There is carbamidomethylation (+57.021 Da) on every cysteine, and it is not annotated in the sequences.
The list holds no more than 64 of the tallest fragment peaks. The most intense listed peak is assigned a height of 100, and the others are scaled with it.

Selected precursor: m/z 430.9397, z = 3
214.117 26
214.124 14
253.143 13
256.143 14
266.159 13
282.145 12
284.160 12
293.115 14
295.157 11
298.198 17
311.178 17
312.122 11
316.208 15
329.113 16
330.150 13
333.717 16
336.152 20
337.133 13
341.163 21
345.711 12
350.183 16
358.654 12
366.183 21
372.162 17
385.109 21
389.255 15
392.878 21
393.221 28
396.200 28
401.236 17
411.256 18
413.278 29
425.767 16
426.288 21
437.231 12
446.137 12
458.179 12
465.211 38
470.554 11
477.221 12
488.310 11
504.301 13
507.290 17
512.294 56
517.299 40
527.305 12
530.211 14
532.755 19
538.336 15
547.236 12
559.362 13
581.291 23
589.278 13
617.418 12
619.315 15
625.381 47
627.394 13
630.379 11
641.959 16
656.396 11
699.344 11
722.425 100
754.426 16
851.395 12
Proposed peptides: {"KVNVKPLVTHR": "90%"}
Elemental formula: C58H103N19O14; Calculated mass: 1289.7932 Da; Error: +3.2 ppm; Explained intensity: 23%; Neutral mass: 1289.797 Da; Residues the ladder does not order: K1-V4, V8-R11
Peak identities: y4 = 512.294, y5 = 625.381, y6 = 722.425, y7++ = 425.767, b6++ = 333.717, y2-NH3 = 295.157, y3-NH3 = 396.200

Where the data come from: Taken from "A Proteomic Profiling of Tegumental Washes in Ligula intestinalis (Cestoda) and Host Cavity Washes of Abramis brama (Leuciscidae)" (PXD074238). Conditions of this sample: extract: PBS wash with protease inhibitors. Enzyme: trypsin. MS instrument: timsTOF Pro.